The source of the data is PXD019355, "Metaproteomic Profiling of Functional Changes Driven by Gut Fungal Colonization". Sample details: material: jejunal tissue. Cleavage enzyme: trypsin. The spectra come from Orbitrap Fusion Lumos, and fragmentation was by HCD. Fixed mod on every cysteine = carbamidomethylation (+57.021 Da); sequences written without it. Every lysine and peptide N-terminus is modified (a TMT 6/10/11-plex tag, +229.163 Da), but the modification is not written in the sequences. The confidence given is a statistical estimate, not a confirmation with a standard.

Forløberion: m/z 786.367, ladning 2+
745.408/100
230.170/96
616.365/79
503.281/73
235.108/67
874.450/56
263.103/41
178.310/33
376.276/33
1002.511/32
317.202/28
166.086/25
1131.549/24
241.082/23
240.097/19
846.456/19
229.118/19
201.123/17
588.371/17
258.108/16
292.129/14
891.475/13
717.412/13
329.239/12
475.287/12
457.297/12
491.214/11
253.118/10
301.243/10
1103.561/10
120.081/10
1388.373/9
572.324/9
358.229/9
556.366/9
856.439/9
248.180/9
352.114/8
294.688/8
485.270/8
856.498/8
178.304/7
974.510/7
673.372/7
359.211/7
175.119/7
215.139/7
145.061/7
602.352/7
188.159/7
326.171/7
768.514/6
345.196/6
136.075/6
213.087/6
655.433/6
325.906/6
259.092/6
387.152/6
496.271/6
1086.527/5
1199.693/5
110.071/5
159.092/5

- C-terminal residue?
  Phenylalanine [F].

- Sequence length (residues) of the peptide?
  Its length is 11 residues.

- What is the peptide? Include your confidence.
  SWIEEQEMGSF (99%)

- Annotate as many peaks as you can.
  120.081 immonium F; 145.061 int GS; 159.092 immonium W; 166.086 y1; 230.170 tag ion; 235.108 y2-H2O; 240.097 int EQ-H2O; 241.082 int EE-H2O; 253.118 y2; 258.108 int EQ; 259.092 int EE; 292.129 y3-H2O; 317.202 b1; 387.152 int EEQ; 475.287 a2; 485.270 b2-H2O; 503.281 b2; 588.371 a3; 616.365 b3; 717.412 a4; 745.408 b4; 846.456 a5; 856.439 b5-H2O; 874.450 b5; 974.510 a6; 1002.511 b6; 1103.561 a7; 1131.549 b7

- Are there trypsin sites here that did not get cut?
  It has none.

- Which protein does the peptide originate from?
  Cytosol aminopeptidase (Lap3, Q9CPY7), residues 238 to 248.